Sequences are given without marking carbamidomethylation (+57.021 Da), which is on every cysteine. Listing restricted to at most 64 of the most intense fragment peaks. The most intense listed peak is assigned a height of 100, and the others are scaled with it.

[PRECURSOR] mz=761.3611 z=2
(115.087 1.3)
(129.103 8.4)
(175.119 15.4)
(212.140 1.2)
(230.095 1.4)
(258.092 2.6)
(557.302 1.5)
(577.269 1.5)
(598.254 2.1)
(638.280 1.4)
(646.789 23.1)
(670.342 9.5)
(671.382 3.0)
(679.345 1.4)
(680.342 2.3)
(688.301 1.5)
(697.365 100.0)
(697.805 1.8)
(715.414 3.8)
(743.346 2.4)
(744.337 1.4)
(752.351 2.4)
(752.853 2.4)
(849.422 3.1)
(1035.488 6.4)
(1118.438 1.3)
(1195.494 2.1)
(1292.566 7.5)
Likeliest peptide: KTPCGEGSKTWDR
Match confidence: 0.99
Modifications: only the fixed ones | Chemical formula: C63H100N20O22S | Calculated monoisotopic mass: 1520.7042 Da | Precursor mass error: +2.3 ppm | Bond coverage: 6 of 12 | Source protein: Small ribosomal subunit protein uS10 (RPS20, P60866) | Residues: 67-79
Ion assignments: 175.119 -> y1; 212.140 -> b2-H2O; 577.269 -> y4; 598.254 -> y10^2; 638.280 -> y11-NH3^2; 646.789 -> y11^2; 688.301 -> y12-H2O^2; 752.351 -> precursor-H2O^2; 752.853 -> precursor-NH3^2; 849.422 -> y7; 1035.488 -> y9; 1195.494 -> y10; 1292.566 -> y11

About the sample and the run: Origin (species): Homo sapiens. Enzymatic digestion was performed using trypsin. Fragmentation technique: HCD.